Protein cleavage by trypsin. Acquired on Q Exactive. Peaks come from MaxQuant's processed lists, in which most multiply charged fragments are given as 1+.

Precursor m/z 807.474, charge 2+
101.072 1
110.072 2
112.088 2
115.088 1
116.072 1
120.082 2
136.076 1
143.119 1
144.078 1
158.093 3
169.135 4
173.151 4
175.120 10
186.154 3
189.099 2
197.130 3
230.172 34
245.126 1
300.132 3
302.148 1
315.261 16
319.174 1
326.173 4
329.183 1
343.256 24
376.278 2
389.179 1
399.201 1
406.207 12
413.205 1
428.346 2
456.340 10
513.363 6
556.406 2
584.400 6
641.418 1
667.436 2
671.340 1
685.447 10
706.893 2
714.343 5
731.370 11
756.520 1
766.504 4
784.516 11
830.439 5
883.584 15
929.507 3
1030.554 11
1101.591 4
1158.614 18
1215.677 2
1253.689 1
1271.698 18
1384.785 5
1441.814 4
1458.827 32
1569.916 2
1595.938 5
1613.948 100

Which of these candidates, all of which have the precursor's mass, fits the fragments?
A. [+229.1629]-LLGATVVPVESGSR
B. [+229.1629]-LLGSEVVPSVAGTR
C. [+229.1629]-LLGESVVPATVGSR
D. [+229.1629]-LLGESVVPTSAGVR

(A)
Matches (b and y ions) = 17 for A, 7 for B, 8 for C and 7 for D.

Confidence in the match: high, 99%
Interpreted peaks: {"y1": 175.120, "y3": 319.174, "y4": 406.207, "y7": 731.370, "y8": 830.439, "y9": 929.507, "y10": 1030.554, "y11": 1101.591, "y12": 1158.614, "y13": 1271.698, "b1": 343.256, "b2": 456.340, "b3": 513.363, "b4": 584.400, "b5": 685.447, "b6": 784.516, "b7": 883.584, "y1-NH3": 158.093, "y2-NH3": 245.126, "y3-NH3": 302.148, "y4-NH3": 389.179, "y7-NH3": 714.343, "y13-H2O": 1253.689, "b5-H2O": 667.436, "b6-H2O": 766.504, "a1": 315.261, "a2": 428.346, "a4": 556.406, "a6": 756.520, "parent": 1613.948, "internal VP-CO": 169.135, "internal VP": 197.130, "internal PVE": 326.173, "internal GATV": 329.183, "internal PVES": 413.205, "immonium R-NH3": 112.088, "cleaved tag": 230.172}